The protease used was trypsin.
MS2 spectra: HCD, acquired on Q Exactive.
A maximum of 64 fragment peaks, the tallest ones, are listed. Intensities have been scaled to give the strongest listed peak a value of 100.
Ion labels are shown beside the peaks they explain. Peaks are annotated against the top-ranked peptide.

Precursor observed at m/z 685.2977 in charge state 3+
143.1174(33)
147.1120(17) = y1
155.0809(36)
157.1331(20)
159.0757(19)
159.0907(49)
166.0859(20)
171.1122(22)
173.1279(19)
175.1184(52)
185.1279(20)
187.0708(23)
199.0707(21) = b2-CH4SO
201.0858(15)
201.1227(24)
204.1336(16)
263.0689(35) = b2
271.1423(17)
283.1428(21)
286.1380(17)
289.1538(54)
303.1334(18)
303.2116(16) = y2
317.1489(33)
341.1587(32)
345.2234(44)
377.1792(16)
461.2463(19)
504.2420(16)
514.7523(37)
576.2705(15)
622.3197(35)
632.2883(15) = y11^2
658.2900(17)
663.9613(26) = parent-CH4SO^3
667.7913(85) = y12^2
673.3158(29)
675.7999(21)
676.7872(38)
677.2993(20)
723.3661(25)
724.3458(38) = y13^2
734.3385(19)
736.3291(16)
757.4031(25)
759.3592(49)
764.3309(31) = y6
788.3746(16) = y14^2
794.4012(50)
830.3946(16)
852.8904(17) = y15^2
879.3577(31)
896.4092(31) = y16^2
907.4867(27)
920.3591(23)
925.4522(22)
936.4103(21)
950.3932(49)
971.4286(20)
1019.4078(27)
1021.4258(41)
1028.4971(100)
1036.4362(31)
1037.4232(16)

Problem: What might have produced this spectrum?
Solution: M[Oxidation]DSQ[Deamidated]QLADLAAEAC[Carbamidomethyl]DDRK
P(correct): 0.85
Runners-up: M[Oxidation]DSQQ[Deamidated]LADLAAEAC[Carbamidomethyl]DDRK, 0.10